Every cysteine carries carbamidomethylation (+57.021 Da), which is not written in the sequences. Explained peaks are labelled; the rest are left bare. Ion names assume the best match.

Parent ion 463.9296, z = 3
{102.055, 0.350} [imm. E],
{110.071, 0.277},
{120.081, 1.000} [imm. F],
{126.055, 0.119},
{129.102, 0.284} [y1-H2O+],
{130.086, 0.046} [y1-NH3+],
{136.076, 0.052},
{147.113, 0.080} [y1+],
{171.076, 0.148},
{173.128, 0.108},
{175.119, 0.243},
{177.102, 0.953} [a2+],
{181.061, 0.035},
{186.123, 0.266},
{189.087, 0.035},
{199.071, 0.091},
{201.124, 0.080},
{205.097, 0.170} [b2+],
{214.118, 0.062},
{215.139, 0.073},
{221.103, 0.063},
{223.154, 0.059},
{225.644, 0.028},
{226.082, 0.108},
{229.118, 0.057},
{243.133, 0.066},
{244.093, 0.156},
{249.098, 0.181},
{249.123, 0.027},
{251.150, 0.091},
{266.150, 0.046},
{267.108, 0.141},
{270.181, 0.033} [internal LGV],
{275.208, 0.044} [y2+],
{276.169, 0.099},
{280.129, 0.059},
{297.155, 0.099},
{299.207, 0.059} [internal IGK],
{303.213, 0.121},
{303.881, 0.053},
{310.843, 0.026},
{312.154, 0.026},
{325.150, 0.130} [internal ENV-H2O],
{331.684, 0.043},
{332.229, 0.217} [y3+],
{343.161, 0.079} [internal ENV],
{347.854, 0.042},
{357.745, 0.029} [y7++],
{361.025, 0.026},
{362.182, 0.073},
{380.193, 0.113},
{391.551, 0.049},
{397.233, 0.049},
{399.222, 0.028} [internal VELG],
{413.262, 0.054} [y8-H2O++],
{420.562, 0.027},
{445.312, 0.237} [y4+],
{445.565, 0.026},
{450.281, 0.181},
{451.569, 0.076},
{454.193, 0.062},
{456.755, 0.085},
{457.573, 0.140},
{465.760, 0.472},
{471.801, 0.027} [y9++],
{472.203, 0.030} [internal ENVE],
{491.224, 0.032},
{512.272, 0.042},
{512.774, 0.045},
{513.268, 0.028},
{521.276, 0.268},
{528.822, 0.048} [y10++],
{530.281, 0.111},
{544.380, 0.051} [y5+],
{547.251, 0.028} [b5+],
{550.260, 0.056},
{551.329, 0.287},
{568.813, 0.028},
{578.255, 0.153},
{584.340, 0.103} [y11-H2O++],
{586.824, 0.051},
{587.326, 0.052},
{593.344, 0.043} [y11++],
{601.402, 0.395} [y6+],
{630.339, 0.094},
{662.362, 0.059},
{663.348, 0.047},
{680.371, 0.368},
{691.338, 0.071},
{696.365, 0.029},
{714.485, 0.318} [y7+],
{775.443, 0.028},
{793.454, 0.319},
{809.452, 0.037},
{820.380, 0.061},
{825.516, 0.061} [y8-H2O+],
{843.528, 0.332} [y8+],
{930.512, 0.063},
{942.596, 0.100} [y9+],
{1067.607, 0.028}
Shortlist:
* GFENVELGVIGKK	near certain, 99%
Formula: C63H104N16O19
Calculated monoisotopic mass: 1388.7664 Da
Precursor mass error: +0.4 ppm
Bonds covered: 11 of 12
Protein match: Protein FAM177A1 (FAM177A1, Q8N128)
Taxon: Homo sapiens

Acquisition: Organism(s): Homo sapiens. Sample conditions: material: right atrium biopsy; clinical group: mitral valve regurgitation; fraction: 9. The proteins underwent trypsin digestion. The instrument in this experiment was Q Exactive; ions were fragmented by HCD.